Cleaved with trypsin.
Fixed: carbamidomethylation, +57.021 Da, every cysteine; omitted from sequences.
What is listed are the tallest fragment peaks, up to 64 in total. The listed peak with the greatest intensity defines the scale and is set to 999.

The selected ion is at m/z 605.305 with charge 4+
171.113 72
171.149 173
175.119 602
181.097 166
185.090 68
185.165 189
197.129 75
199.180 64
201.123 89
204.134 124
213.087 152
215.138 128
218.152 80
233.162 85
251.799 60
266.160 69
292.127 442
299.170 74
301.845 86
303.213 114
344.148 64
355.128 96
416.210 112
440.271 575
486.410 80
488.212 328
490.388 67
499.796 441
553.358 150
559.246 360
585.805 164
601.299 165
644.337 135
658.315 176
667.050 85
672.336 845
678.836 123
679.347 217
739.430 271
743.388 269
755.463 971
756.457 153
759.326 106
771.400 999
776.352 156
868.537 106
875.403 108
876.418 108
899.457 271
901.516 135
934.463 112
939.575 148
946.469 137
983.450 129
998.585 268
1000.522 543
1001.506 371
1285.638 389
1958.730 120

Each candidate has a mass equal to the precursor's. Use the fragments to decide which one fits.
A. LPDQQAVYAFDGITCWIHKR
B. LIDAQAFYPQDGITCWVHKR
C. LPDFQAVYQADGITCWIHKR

Choose C, LPDFQAVYQADGITCWIHKR. The matched b and y ions number 9 for A, 3 for B and 14 for C.

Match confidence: secure
Peak annotations: internal AV (171.113); y1 (175.119); internal PD-CO (185.090); internal IT-H2O (197.129); internal PD (213.087); internal IT (215.138); internal HK (266.160); internal YQ (292.127); internal QAV (299.170); y2 (303.213); y3 (440.271); internal PDFQ (488.212); y4 (553.358); internal PDFQA (559.246); y9^2 (585.805); b5 (601.299); a6 (644.337); internal PDFQAV (658.315); b6 (672.336); y11^2 (678.836); y5 (739.430); b7 (771.400); y6 (899.457); b8 (934.463); y7 (1000.522); y10 (1285.638)